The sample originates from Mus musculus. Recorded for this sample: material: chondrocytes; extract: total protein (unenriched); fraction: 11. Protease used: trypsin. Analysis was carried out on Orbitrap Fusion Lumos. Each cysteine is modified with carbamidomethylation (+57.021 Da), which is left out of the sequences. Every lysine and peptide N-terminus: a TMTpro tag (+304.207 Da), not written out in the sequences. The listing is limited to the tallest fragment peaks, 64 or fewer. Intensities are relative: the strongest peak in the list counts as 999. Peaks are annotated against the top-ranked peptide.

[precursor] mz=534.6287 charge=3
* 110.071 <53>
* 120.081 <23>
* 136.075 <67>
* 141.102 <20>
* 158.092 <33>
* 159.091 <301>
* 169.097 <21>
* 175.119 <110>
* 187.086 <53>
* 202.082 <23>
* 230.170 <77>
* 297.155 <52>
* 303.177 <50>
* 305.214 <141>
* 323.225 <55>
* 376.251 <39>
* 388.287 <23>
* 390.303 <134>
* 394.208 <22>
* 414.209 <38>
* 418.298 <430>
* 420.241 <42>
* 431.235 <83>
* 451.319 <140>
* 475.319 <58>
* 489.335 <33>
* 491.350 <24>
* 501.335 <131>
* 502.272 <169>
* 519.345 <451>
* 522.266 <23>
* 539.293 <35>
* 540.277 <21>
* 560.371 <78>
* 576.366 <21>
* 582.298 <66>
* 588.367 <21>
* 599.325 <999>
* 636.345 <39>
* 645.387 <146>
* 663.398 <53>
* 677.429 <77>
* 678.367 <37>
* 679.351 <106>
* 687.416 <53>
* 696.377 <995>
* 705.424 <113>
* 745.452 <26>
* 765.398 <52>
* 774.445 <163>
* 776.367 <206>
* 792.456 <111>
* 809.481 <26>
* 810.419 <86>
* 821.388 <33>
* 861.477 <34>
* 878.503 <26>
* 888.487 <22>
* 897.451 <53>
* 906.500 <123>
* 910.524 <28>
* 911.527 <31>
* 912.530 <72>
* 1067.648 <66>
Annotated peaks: y1 +R at 175.119, y3 +GA at 303.177, y4 +Q at 431.235, y5 +A at 502.272, y6 +P at 599.325, y7 +P at 696.377, y8 +N at 810.419, y9 +S at 897.451, b1 +I at 418.298, b2 +T at 519.345, b3 +W at 705.424, b4 +S at 792.456, b5 +N at 906.500, y1-NH3 at 158.092, y4-NH3 at 414.209, y6-NH3 at 582.298, y7-NH3 at 679.351, b2-H2O at 501.335, b3-H2O at 687.416, b4-H2O at 774.445, b5-H2O at 888.487, a1 at 390.303, a2 at 491.350, a3 at 677.429, a5 at 878.503, internal PA-CO at 141.102, internal PA at 169.097, internal SN at 202.082, internal PAQ at 297.155, internal PPAQ at 394.208, internal PPAQGA at 522.266, immonium W at 159.091, whole tag at 305.214
Best candidate: ITWSNPPAQGAR [0.99]
PTMs: only the fixed ones
Formula: C65[13C]7H113N19[15N]2O20
Calculated monoisotopic mass: 1600.8646 Da
Error: -0.2 ppm
Share of listed intensity explained: 76%
Bonds covered: 10 of 11
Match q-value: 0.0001
Species: Mus musculus
Residues whose order the peaks leave open: G10-A11